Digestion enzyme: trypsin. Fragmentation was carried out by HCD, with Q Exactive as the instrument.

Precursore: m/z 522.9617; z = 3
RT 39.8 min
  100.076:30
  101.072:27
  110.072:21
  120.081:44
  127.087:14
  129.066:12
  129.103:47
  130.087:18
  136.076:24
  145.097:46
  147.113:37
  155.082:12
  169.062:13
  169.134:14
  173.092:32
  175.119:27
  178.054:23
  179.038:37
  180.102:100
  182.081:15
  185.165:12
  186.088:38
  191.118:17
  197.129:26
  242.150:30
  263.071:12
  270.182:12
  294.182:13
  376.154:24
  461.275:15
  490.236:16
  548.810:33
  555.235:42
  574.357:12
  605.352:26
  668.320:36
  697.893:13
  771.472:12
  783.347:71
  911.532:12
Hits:
* ATGQLGQSHLLSQVK [firm]
Modified residues: none | Precursor error: +6.8 ppm | Intensity explained: 33% | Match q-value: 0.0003 | Observed mass: 1565.863 Da
Fragment ions: 129.103 (y1-18) | 145.097 (a2) | 147.113 (y1) | 548.810 (y10^2+) | 173.092 (b2) | 101.072 (immonium Q) | 605.352 (y11^2+) | 110.072 (immonium H) | 130.087 (y1-17) | 461.275 (y4) | 697.893 (y13^2+) | 574.357 (y5) | 155.082 (b2-18) | 911.532 (y8)
Looks chimeric with: LM[Oxidation]DLGC[Carbamidomethyl]YR, charge 2, m/z 522.24; its peaks: 175.119 (y1) | 376.154 (b3) | 555.235 (y4) | 668.320 (y5) | 783.347 (y6)